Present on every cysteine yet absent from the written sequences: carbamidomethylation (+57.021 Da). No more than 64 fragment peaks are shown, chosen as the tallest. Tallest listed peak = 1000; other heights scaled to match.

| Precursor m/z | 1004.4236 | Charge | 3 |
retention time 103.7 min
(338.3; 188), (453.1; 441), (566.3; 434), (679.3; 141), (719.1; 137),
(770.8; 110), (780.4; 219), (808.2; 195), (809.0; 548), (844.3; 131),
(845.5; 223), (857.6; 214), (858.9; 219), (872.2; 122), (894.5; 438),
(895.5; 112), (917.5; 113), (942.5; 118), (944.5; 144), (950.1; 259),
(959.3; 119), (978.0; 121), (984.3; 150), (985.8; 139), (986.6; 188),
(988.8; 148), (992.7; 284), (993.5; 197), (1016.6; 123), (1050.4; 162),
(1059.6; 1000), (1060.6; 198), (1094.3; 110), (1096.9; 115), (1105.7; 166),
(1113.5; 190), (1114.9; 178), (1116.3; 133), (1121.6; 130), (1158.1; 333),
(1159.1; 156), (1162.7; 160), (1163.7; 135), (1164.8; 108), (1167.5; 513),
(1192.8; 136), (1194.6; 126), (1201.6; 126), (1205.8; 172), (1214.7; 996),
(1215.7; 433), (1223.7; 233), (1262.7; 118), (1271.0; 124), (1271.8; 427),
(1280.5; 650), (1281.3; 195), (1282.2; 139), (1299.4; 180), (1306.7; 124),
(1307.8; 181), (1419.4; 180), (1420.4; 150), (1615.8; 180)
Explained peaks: {"y2 +YR": 338.3, "y3 +D": 453.1, "y4 +I": 566.3, "y5 +L": 679.3, "y6 +T": 780.4, "y7 +N": 894.5, "y9 +NL": 1121.6, "y12^2 +ADE": 719.1, "y15^2 +WM[Oxidation]E": 950.1, "b14": 1113.5, "b15 +W": 1299.4, "b22^2": 1059.6, "b23^2 +N": 1116.3, "b25^2 +TL": 1223.7, "b26^2 +I": 1280.5, "b28^2 +DY": 1419.4, "b22-H2O^2": 1050.4, "b24-H2O^2": 1158.1, "b25-H2O^2": 1214.7, "y7 13C": 895.5}
Top candidate: GGPDGGDGGDGGDVWM[Oxidation]EADENLNTLIDYR 90%
Error: -1.1 ppm; Intensity explained: 45%; Cleavages seen: 11 of 28; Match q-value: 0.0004; Order not fixed by the main ion series: G1-V14, M16-E17, A18-E20, N21-L22

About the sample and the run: The sample material stems from Escherichia coli. Sample details: method: C18 nanoLC, Orbitrap Fusion Lumos, positive mode, DDA CID. The proteins were cleaved with trypsin. The spectra were recorded with CID fragmentation. MS2 resolution: low (0.5 m/z tolerance).